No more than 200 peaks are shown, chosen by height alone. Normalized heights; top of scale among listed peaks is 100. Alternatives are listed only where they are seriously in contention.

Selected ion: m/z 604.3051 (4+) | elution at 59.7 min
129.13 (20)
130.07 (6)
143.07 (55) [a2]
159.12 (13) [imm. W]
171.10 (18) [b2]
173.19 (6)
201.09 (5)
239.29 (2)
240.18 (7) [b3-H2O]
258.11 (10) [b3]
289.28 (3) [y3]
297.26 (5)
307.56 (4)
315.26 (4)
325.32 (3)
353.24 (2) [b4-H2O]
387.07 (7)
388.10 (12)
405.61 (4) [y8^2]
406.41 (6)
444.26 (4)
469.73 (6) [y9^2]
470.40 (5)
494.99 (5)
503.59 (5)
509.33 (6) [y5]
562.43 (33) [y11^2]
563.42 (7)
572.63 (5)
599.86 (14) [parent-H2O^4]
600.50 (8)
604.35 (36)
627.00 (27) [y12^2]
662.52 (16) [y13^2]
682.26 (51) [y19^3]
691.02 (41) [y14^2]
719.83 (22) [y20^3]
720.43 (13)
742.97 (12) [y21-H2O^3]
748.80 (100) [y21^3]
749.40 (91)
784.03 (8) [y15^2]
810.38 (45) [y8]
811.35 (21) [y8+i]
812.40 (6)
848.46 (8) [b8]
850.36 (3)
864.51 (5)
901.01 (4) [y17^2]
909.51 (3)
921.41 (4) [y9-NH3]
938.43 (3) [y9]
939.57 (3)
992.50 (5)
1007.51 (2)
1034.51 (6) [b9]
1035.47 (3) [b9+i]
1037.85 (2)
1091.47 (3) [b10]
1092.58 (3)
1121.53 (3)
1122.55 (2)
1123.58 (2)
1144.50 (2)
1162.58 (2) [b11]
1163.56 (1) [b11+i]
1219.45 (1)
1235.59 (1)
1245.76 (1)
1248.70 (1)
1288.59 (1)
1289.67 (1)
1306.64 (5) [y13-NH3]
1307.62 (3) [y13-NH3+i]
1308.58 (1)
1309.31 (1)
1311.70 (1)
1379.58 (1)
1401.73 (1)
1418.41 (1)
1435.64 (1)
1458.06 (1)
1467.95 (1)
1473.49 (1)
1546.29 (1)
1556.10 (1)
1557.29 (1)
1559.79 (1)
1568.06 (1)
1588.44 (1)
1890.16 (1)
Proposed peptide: GLSLSRFSWGAEGQKPGFGYGGR
Estimated confidence: 0.99
Formula: C109H160N32O31 | Calculated monoisotopic mass: 2413.1927 Da | Mass error: -0.6 ppm | Matched intensity: 64% | Bonds covered: 13 of 22 | Precursor neutral mass: 2413.191 Da

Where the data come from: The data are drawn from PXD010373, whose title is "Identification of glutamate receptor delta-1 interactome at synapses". Sample: Mus musculus. The sample: strain: Swiss; material: brain synaptic membrane fraction; time: postnatal day 15; extract: immunoprecipitation, on-bead tryptic digest. The sample was digested using trypsin. The peptide ions were fragmented by HCD; the mass spectrometer was Orbitrap Fusion Lumos. Fragment m/z values are accurate only to about 0.5.